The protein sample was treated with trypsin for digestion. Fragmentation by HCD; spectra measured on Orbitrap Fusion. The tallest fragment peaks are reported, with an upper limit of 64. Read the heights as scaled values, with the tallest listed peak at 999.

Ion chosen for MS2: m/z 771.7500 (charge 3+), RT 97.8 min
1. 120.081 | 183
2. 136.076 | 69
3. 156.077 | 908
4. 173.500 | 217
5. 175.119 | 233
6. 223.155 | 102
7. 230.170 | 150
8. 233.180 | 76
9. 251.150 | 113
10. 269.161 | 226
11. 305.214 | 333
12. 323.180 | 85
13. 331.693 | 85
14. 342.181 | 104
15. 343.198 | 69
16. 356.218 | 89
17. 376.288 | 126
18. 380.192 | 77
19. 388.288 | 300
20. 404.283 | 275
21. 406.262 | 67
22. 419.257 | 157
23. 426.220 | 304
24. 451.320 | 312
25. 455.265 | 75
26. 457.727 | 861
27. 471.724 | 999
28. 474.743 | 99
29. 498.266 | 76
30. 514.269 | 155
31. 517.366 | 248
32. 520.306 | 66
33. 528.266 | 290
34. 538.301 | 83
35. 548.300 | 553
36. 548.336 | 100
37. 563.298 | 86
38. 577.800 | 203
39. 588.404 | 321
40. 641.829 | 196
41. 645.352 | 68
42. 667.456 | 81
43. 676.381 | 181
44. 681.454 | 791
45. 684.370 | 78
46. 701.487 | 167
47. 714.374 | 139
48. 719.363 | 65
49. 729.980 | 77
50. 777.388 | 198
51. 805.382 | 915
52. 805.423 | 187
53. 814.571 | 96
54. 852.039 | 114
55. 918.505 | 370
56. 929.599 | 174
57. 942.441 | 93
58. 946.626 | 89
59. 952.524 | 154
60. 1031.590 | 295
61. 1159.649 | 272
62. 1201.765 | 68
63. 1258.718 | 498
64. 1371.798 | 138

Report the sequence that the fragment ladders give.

Precursor m/z = 771.7500, charge = 3+, neutral mass = 2312.228 Da.

Starting from water plus a proton (19.018), the y series reads from the C-terminus:
y1 175.119: +156.101 = R
y ion 563.298: +388.179 = unidentified residues
y ion 676.381: +113.083 = L/I
y ion 805.423: +129.042 = E
y ion 918.505: +113.082 = L/I
y ion 1031.590: +113.085 = L/I
y ion 1159.649: +128.059 = Q
y ion 1258.718: +99.069 = V
y ion 1371.798: +113.080 = L/I
Last y -> MH+ (whole peptide): 941.44 = unidentified residues

Series: b; read from: N-terminus; start: a proton (1.007):
b1 419.257: +418.250 = N with the terminal +304.21
b2 548.300: +129.043 = E
b3 645.352: +97.052 = P
b4 805.382: +160.030 = C(+57.02)
b5 942.441: +137.059 = H

These singly charged ions give only part of the sequence: (tmtpro)-NEPC(cam)HLVQLLEL[gap 388.179]R. I and L are not distinguished.

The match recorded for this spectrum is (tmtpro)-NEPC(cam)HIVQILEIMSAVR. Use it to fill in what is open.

The gap of 388.179 is MSAV, calculated 388.178.
Calculated mass 2312.231 Da; observed 2312.228 Da.

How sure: 0.99
Assigned peaks: 175.119 y1; 223.155 internal-HI-CO; 251.150 internal-HI; 305.214 tag ion; 356.218 internal-ILE; 419.257 b1; 471.724 b5 2+; 520.306 a2; 528.266 b6 2+; 548.300 b2; 563.298 y5; 577.800 b7 2+; 641.829 b8 2+; 645.352 b3; 676.381 y6; 777.388 a4; 805.382 b4; 805.423 y7; 918.505 y8; 942.441 b5; 1031.590 y9; 1159.649 y10; 1258.718 y11; 1371.798 y12